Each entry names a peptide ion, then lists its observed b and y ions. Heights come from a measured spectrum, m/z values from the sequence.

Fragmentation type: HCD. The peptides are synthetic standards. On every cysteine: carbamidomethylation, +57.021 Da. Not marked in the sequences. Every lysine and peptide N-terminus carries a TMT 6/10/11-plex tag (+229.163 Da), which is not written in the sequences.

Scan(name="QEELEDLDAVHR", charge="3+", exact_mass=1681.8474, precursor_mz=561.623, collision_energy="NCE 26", mz_array=[156.5926, 175.1190, 206.1268, 241.6453, 299.1588, 312.1779, 355.7008, 358.2288, 411.2463, 413.2143, 477.7356, 482.2834, 487.2714, 534.2776, 597.3104, 616.3140, 710.3944, 729.3980, 825.4213, 858.4406, 954.4639, 973.4676, 1067.5480, 1086.5516, 1201.5786, 1272.6157, 1371.6841], intensity_array=[30, 240, 30, 130, 130, 230, 210, 50, 240, 180, 110, 440, 180, 60, 999, 899, 230, 609, 390, 220, 150, 519, 20, 30, 40, 20, 20], label=["y2++", "y1+", "y3++", "y4++", "y5++", "y2+", "y6++", "b1+", "y3+", "y7++", "y8++", "y4+", "b2+", "y9++", "y5+", "b3+", "y6+", "b4+", "y7+", "b5+", "y8+", "b6+", "y9+", "b7+", "b8+", "b9+", "b10+"])

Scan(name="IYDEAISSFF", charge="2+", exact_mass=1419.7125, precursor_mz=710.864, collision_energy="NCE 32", mz_array=[166.0863, 313.1547, 343.2543, 506.3176, 621.3445, 750.3871, 821.4243, 934.5083, 1021.5403, 1108.5724], intensity_array=[50, 110, 20, 20, 90, 280, 999, 240, 100, 90], label=["y1+", "y2+", "b1+", "b2+", "b3+", "b4+", "b5+", "b6+", "b7+", "b8+"])

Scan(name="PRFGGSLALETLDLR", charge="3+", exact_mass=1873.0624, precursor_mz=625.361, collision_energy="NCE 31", mz_array=[175.1190, 242.1657, 288.2030, 403.2299, 416.2374, 472.7794, 508.2979, 516.3140, 564.8400, 617.3617, 629.3613, 679.8851, 736.4271, 746.4043, 793.9406, 831.4675, 850.4827, 859.4883, 930.5255, 944.5515, 1015.5886, 1128.6727], intensity_array=[80, 20, 999, 20, 30, 90, 180, 20, 130, 110, 220, 90, 20, 90, 689, 10, 20, 100, 30, 20, 30, 10], label=["y1+", "b2++", "y2+", "y3+", "b6++", "b7++", "b8++", "y4+", "b9++", "y5+", "b10++", "b11++", "b12++", "y6+", "b13++", "b6+", "b14++", "y7+", "y8+", "b7+", "b8+", "b9+"])

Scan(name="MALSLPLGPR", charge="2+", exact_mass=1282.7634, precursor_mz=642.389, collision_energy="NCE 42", mz_array=[175.1190, 272.1717, 329.1932, 361.2107, 432.2478, 442.2773, 539.3300, 545.3318, 632.3639, 652.4141, 739.4461, 745.4479, 842.5007, 852.5302, 923.5673, 955.5848, 1012.6063], intensity_array=[220, 130, 160, 519, 519, 30, 330, 430, 999, 80, 180, 509, 40, 140, 320, 60, 40], label=["y1+", "y2+", "y3+", "b1+", "b2+", "y4+", "y5+", "b3+", "b4+", "y6+", "y7+", "b5+", "b6+", "y8+", "y9+", "b7+", "b8+"])

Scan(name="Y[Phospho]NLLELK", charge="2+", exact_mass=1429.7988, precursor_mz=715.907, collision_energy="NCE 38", mz_array=[376.2757, 473.1999, 489.3598, 587.2428, 618.4024, 700.3268, 731.4865, 813.4109, 844.5705, 942.4535, 958.6135, 1055.5376], intensity_array=[999, 400, 819, 480, 589, 599, 440, 440, 160, 529, 190, 220], label=["y1+", "b1+", "y2+", "b2+", "y3+", "b3+", "y4+", "b4+", "y5+", "b5+", "y6+", "b6+"])

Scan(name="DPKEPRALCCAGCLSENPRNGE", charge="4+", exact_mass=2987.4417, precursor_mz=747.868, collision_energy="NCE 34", mz_array=[148.0604, 345.1971, 400.2575, 464.7788, 475.2259, 509.2902, 562.6338, 572.2787, 586.3128, 605.3199, 658.6635, 683.4164, 686.3217, 696.3582, 725.3689, 768.3831, 806.3974, 815.3642, 843.4470, 878.9656, 882.0912, 902.3962, 907.4763, 987.4916, 1015.4803, 1030.9565, 1175.5110, 1232.5325, 1303.5696], intensity_array=[74, 999, 74, 666, 74, 111, 259, 666, 296, 444, 555, 74, 481, 148, 111, 111, 148, 407, 111, 111, 518, 962, 407, 185, 333, 296, 74, 148, 74], label=["y1+", "b1+", "b3++", "b4++", "y4+", "b9+++", "b10+++", "y5+", "b11+++", "b12+++", "b13+++", "b8++", "y6+", "b14+++", "b15+++", "b16+++", "b17+++", "y7+", "b10++", "b11++", "y21+++", "y8+", "b12++", "b13++", "y9+", "y18++", "y10+", "y11+", "y12+"])

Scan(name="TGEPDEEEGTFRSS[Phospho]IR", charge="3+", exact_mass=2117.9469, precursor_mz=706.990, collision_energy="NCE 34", mz_array=[175.1190, 288.2030, 331.2179, 388.2393, 502.2397, 517.2819, 566.7610, 695.8036, 729.3616, 789.3677, 832.8837, 858.4042, 946.4506, 987.4468, 1003.4720, 1116.4894], intensity_array=[759, 879, 130, 90, 50, 999, 40, 50, 949, 160, 60, 529, 50, 300, 60, 130], label=["y1+", "y2+", "b1+", "b2+", "y8++", "b3+", "y9++", "y11++", "b5+", "b12++", "b13++", "b6+", "y7+", "b7+", "y8+", "b8+"])

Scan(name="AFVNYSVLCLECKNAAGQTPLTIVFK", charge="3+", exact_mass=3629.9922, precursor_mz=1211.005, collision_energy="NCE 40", mz_array=[301.2073, 376.2757, 448.2757, 523.3442, 547.3442, 622.4125, 661.3871, 735.4966, 824.4504, 836.5443, 911.4824, 1010.5508, 1046.6812, 1079.0654, 1114.5840, 1123.6349, 1147.7288, 1150.1025, 1178.6133, 1242.6426, 1283.6655, 1332.8088, 1396.7496, 1403.8459], intensity_array=[989, 829, 999, 859, 579, 589, 729, 240, 360, 230, 519, 280, 490, 180, 150, 230, 70, 120, 150, 120, 160, 120, 80, 60], label=["b1+", "y1+", "b2+", "y2+", "b3+", "y3+", "b4+", "y4+", "b5+", "y5+", "b6+", "b7+", "y7+", "b14++", "b15++", "b8+", "y8+", "b16++", "b17++", "b18++", "b9+", "y10+", "b10+", "y11+"])

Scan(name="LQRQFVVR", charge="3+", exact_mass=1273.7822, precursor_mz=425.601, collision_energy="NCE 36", mz_array=[175.1190, 274.1874, 314.2106, 343.2543, 373.2558, 378.2399, 402.7456, 451.7741, 466.7749, 471.3128, 501.3083, 520.3242, 550.8425, 627.4139, 648.3828, 902.5410, 1001.6094], intensity_array=[999, 230, 230, 340, 290, 200, 60, 360, 90, 210, 260, 310, 110, 70, 220, 40, 20], label=["y1+", "y2+", "b3++", "b1+", "y3+", "b4++", "y6++", "b5++", "y7++", "b2+", "b6++", "y4+", "b7++", "b3+", "y5+", "b5+", "b6+"])

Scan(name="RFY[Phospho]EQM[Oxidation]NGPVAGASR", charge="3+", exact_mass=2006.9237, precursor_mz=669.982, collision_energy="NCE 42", mz_array=[175.1190, 193.6393, 262.1510, 267.1735, 329.1876, 333.1881, 357.6983, 386.2713, 388.6883, 390.2096, 453.2096, 461.2467, 488.2375, 517.2389, 533.3397, 560.3151, 590.7566, 647.7781, 657.3679, 676.2888, 714.3893, 776.3694, 828.4323, 905.4120, 1033.4706], intensity_array=[430, 150, 100, 110, 80, 60, 10, 140, 190, 529, 380, 999, 10, 639, 30, 360, 60, 50, 539, 90, 440, 40, 240, 120, 110], label=["y1+", "b1++", "y2+", "b2++", "y7++", "y3+", "y8++", "b1+", "b3++", "y4+", "b4++", "y5+", "y10++", "b5++", "b2+", "y6+", "b6++", "b7++", "y7+", "b8++", "y8+", "b3+", "y9+", "b4+", "b5+"])